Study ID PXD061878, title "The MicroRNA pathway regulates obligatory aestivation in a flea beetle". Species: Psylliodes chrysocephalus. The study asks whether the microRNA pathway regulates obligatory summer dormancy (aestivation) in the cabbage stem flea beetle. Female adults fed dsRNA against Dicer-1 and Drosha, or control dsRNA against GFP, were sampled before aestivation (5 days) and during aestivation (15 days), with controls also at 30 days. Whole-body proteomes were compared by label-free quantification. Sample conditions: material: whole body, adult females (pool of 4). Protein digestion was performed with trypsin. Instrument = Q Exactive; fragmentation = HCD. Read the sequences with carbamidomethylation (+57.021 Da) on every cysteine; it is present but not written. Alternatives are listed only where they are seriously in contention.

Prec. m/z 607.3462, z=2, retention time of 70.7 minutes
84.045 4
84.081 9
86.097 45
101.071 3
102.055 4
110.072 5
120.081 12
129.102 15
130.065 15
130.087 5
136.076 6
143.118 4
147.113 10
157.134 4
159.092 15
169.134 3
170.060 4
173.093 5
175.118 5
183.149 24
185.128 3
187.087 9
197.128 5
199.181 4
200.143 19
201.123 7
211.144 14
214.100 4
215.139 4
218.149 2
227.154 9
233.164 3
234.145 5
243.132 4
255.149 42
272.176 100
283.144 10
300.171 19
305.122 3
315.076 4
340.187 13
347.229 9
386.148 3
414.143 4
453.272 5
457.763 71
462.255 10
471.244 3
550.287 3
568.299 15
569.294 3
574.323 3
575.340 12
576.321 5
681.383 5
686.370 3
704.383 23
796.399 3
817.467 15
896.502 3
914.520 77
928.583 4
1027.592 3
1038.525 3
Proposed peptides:
- WLPLEIDLSK | near certain
Modified residues: none
Chemical formula: C58H92N12O16
Calculated mass: 1212.6754 Da
Mass error: +2.0 ppm
Matched intensity: 72%
Protein match: La-related protein 1 (PSYICH_LOCUS4689, A0A9P0G896)
Protein positions: 317-326
Protein's organism: Psylliodes chrysocephalus
Measured neutral mass: 1212.678 Da
Order not fixed by the main ion series: W1-L2
Peak labels: 84.045 [imm E-H2O] | 84.081 [imm K-NH3] | 86.097 [imm L/I] | 102.055 [imm E] | 129.102 [y1-H2O] | 130.087 [y1-NH3] | 147.113 [y1] | 159.092 [imm W] | 183.149 [internal LP-CO] | 201.123 [internal LS] | 211.144 [internal LP] | 215.139 [internal LE-CO] | 234.145 [y2] | 243.132 [internal LE] | 272.176 [a2] | 300.171 [b2] | 340.187 [internal PLE] | 347.229 [y3] | 453.272 [internal LPLE] | 457.763 [y8²⁺] | 462.255 [y4] | 471.244 [internal LEID] | 568.299 [internal PLEID] | 575.340 [y5] | 681.383 [internal PLEIDL] | 686.370 [y6-H2O] | 704.383 [y6] | 817.467 [y7] | 896.502 [y8-H2O] | 914.520 [y8]